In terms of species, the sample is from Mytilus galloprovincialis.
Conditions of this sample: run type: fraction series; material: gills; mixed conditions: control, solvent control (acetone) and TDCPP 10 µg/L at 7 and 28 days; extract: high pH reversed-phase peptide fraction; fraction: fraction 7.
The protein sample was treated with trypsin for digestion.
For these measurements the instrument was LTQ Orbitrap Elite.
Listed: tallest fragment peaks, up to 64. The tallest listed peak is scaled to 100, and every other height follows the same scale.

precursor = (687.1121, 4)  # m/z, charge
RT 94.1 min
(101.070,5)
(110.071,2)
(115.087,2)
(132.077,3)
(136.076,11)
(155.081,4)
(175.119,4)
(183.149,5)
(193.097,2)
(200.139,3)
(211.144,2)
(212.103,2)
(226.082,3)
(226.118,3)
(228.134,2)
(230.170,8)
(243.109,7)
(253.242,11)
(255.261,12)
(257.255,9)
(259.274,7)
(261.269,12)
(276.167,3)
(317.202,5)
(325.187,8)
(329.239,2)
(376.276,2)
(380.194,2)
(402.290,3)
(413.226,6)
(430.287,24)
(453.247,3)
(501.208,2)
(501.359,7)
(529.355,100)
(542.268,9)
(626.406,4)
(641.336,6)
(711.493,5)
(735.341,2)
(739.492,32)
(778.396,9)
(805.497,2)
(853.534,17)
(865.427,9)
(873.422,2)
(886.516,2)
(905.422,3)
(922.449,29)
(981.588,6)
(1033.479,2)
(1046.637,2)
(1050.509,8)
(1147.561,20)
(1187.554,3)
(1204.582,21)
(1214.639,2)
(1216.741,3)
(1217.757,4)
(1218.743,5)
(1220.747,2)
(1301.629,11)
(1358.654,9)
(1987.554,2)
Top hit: (+229.16)-SIVPINQVSGYGPGPQGSHVEHTR (0.99)
Molecular formula: C117[13C]4H190N35[15N]O37
Bond coverage: 20 of 23
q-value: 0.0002
Order not fixed by the main ion series: V8-Y11
Annotation:
  175.119 y1 +R
  276.167 y2 +T
  413.226 y3 +H
  542.268 y4 +E
  641.336 y5 +V
  778.396 y6 +H
  865.427 y7 +S
  922.449 y8 +G
  1050.509 y9 +Q
  1147.561 y10 +P
  1204.582 y11 +G
  1301.629 y12 +P
  1358.654 y13 +G
  317.202 b1 +(+229.16)-S
  430.287 b2 +I
  529.355 b3 +V
  626.406 b4 +P
  739.492 b5 +I
  853.534 b6 +N
  981.588 b7 +Q
  905.422 y8-NH3
  1033.479 y9-NH3
  1187.554 y11-NH3
  402.290 a2
  501.359 a3
  711.493 a5
  155.081 int. GP
  183.149 int. PI-CO
  200.139 int. IN-CO
  211.144 int. PI
  212.103 int. GPG
  226.118 int. PQ
  228.134 int. IN
  243.109 int. NQ
  325.187 int. PIN
  380.194 int. PGPQ
  453.247 int. PINQ
  101.070 Q immonium
  110.071 H immonium
  136.076 Y immonium
  230.170 cleaved tag